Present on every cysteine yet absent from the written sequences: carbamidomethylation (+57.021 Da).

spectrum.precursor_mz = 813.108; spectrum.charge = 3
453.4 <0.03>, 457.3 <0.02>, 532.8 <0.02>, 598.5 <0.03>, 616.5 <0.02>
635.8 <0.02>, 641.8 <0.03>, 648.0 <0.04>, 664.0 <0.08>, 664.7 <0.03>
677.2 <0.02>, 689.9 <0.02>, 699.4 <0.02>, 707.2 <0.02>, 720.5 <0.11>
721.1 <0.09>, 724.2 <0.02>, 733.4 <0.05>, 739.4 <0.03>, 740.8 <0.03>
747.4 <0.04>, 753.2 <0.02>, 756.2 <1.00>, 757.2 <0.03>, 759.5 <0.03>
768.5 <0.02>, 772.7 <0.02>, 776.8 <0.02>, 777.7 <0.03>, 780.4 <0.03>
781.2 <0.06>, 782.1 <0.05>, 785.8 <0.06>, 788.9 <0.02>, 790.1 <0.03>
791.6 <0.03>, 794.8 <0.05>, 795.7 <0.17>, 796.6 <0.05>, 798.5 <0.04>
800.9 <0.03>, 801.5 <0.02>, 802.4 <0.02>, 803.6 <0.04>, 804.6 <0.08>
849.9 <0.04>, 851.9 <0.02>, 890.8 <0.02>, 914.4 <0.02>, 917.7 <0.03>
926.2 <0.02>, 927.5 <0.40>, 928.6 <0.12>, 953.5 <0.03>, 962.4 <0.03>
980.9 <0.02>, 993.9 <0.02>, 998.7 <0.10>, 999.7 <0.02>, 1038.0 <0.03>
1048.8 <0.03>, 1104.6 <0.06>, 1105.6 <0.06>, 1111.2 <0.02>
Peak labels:
ion	m/z
y7	739.4
y9	927.5
b15^2+	756.2
b20^2+	998.7
y9 M+1	928.6
Suggested sequence: LLDLLGSAPNSSTLKGMSPIHASK
Confidence: 0.85
PTMs: none | Molecular formula: C106H181N29O34S | Matched intensity: 44% | Bonds covered: 3 of 23 | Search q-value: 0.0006 | Protein: Adenylosuccinate synthetase (Tb11.02.1120, Q386E7) | Location: 177-200 | Organism: Trypanosoma brucei

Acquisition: Taxon: Trypanosoma brucei. The study characterises the Trypanosoma brucei ER-associated mRNA-binding protein ERBP1. Proteins co-purifying with TAP-tagged ERBP1 from bloodstream-form cells were identified by LC-MS in three independent experiments, with TAP-GFP cell lines as control. Enzyme: trypsin. Which instrument and fragmentation? LTQ Orbitrap and CID. Low-resolution MS/MS; allow 0.5 m/z on fragment masses.